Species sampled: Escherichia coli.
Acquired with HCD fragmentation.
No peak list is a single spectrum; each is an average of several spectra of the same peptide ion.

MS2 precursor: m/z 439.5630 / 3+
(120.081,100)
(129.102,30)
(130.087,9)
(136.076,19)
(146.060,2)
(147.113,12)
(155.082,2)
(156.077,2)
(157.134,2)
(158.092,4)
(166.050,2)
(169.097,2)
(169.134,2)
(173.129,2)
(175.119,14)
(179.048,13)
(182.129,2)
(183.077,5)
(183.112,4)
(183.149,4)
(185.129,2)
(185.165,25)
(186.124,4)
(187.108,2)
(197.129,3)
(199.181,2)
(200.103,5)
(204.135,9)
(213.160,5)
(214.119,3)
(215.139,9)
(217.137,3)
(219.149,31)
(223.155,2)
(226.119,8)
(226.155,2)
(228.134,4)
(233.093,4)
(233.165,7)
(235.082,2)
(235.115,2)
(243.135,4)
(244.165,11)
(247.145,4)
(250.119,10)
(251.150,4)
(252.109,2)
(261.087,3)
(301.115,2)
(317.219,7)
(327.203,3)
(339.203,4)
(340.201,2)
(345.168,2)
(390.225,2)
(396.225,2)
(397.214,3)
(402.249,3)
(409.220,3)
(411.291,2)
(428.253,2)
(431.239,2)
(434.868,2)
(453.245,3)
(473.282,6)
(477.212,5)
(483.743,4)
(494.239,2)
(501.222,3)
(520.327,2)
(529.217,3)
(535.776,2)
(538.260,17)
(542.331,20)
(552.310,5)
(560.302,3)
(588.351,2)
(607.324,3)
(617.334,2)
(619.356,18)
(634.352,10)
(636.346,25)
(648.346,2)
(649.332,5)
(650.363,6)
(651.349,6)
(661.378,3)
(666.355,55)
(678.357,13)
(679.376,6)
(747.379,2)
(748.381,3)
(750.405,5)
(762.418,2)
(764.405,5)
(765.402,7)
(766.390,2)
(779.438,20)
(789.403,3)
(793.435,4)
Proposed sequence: FVNYNHPQLGK
Reliability: confident
Modified residues: none
Chemical formula: C61H89N17O16
Theoretical neutral mass: 1315.6673 Da
Explained intensity: 37%
Bonds covered: 7 of 10
Residues whose order the peaks leave open: F1-V2, N3-Y4, P7-Q8
Peaks accounted for:
m/z 120.081: imm. F
m/z 129.102: y(1)-H2O+
m/z 130.087: y(1)-NH3+
m/z 136.076: imm. Y
m/z 147.113: y(1)+
m/z 186.124: y(2)-H2O+
m/z 187.108: y(2)-NH3+
m/z 204.135: y(2)+
m/z 219.149: a(2)+
m/z 247.145: b(2)+
m/z 317.219: y(3)+
m/z 339.203: int. PQL
m/z 340.201: y(6)++
m/z 396.225: int. PQLG
m/z 397.214: y(7)++
m/z 428.253: y(4)-NH3+
m/z 529.217: int. NYNH
m/z 535.776: y(9)++
m/z 542.331: y(5)+
m/z 793.435: y(7)+